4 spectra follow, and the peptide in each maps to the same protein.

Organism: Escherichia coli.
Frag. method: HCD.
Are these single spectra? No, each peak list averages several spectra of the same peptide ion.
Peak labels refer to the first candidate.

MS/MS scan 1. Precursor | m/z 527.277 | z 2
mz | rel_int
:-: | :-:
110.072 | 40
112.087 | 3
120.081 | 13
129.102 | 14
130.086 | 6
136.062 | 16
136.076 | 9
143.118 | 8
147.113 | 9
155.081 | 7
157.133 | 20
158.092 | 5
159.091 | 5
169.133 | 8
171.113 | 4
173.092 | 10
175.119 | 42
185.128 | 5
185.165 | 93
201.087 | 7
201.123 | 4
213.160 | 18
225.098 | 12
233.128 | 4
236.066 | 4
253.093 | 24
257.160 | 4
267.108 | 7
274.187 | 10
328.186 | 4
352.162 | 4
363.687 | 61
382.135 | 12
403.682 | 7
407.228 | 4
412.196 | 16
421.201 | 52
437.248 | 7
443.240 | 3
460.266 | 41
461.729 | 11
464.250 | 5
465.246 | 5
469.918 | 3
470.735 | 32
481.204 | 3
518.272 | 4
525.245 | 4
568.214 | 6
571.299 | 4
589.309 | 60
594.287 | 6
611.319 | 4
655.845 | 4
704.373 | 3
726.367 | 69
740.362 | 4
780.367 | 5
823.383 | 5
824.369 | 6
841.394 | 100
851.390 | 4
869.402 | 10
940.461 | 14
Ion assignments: 175.119 = y1 +R, 274.187 = y2 +V, 460.266 = y3 +W, 589.309 = y4 +E, 726.367 = y5 +H, 363.687 = y5++, 841.394 = y6 +D, 421.201 = y6++, 940.461 = y7 +V, 470.735 = y7++, 213.160 = b2 +LV, 328.186 = b3 +D, 465.246 = b4 +H, 233.128 = b4++, 594.287 = b5 +E, 780.367 = b6 +W, 158.092 = y1-NH3, 257.160 = y2-NH3, 443.240 = y3-NH3, 571.299 = y4-H2O, 823.383 = y6-H2O, 824.369 = y6-NH3, 412.196 = y6-H2O++, 461.729 = y7-H2O++, 185.165 = a2, 437.248 = a4, 518.272 = prec-H2O++, 225.098 = int. DH-CO, 253.093 = int. DH, 267.108 = int. HE, 352.162 = int. VDH, 382.135 = int. DHE, 481.204 = int. VDHE, 568.214 = int. DHEW, 110.072 = immonium H, 112.087 = immonium R-NH3, 159.091 = immonium W
Shortlist:
  LVDHEWVR (prob. 0.99)

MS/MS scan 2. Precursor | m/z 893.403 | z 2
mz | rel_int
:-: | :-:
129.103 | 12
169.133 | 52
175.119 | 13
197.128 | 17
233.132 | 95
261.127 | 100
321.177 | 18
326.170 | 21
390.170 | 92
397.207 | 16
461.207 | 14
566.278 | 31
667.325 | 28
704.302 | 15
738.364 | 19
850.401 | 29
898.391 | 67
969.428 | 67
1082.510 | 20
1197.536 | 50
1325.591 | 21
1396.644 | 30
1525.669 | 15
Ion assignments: 321.177 = y3 +SSK, 566.278 = y6 +SSA, 667.325 = y7 +T, 738.364 = y8 +A, 898.391 = y9 +C[Carbamidomethyl], 969.428 = y10 +A, 1082.510 = y11 +L, 1197.536 = y12 +D, 1325.591 = y13 +Q, 1396.644 = y14 +A, 1525.669 = y15 +E, 261.127 = b2 +M[Oxidation]L, 390.170 = b3 +E, 461.207 = b4 +A, 129.103 = y1-H2O, 197.128 = b2-CH4SO, 326.170 = b3-CH4SO, 397.207 = b4-CH4SO, 233.132 = a2
Shortlist:
  M[Oxidation]LEAQDLAC[Carbamidomethyl]ATSSASSK (prob. 0.99)

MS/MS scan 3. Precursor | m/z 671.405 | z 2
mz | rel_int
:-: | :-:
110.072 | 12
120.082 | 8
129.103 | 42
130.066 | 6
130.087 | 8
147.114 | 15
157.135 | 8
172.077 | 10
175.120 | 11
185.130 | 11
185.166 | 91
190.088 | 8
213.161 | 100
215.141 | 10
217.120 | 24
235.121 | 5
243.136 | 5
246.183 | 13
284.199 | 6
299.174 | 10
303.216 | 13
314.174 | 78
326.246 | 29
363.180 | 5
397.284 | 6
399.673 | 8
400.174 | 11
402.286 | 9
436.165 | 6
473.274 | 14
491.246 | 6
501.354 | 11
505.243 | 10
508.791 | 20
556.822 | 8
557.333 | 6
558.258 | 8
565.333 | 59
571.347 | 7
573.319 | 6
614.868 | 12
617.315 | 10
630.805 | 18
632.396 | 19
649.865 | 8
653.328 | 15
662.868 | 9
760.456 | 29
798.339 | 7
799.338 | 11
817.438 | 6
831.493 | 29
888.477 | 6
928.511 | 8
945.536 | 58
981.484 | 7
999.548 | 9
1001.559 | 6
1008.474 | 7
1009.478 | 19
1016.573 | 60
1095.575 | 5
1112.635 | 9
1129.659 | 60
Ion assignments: 147.114 = y1 +K, 303.216 = y2 +R, 402.286 = y3 +V, 501.354 = y4 +V, 632.396 = y5 +M, 760.456 = y6 +Q, 831.493 = y7 +A, 945.536 = y8 +N, 473.274 = y8++, 1016.573 = y9 +A, 508.791 = y9++, 1129.659 = y10 +L, 565.333 = y10++, 614.868 = y11++ +V, 213.161 = b2 +LV, 326.246 = b3 +L, 397.284 = b4 +A, 129.103 = y1-H2O, 130.087 = y1-NH3, 928.511 = y8-NH3, 999.548 = y9-NH3, 1112.635 = y10-NH3, 556.822 = y10-NH3++, 185.166 = a2, 157.135 = int. LA-CO, 185.130 = int. LA, 284.199 = int. VLA, 299.174 = int. LAN, 557.333 = y10-NH3++ iso1
Shortlist:
  LVLANAQMVVRK (prob. 0.99)

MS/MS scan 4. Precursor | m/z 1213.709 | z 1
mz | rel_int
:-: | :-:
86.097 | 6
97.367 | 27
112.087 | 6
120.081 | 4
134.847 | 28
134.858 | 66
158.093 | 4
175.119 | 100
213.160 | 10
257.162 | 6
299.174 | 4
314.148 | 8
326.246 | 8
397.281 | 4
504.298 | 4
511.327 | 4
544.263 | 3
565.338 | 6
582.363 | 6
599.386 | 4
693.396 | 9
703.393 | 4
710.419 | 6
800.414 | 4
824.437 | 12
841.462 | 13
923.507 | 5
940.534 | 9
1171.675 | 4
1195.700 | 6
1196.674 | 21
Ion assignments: 175.119 = y1 +R, 504.298 = y4 +MVV, 703.393 = y6 +AQ, 213.160 = b2 +LV, 326.246 = b3 +L, 397.281 = b4 +A, 511.327 = b5 +N, 582.363 = b6 +A, 710.419 = b7 +Q, 841.462 = b8 +M, 940.534 = b9 +V, 800.414 = y7-NH3, 565.338 = b6-NH3, 693.396 = b7-NH3, 824.437 = b8-NH3, 923.507 = b9-NH3, 1195.700 = prec-H2O, 1196.674 = prec-NH3, 299.174 = int. LAN, 314.148 = int. NAQ, 86.097 = immonium L/I, 112.087 = immonium R-NH3
Shortlist:
  LVLANAQMVVR (prob. 0.99)

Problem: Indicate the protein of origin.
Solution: Aerobic glycerol-3-phosphate dehydrogenase (glpD, P13035).

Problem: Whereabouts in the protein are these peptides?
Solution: MLEAQDLACATSSASSK (31-47), LVLANAQMVVR (151-161), LVLANAQMVVRK (151-162), LVDHEWVR (454-461).

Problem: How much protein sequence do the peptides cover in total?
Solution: 37 of 501 residues; coverage 7%.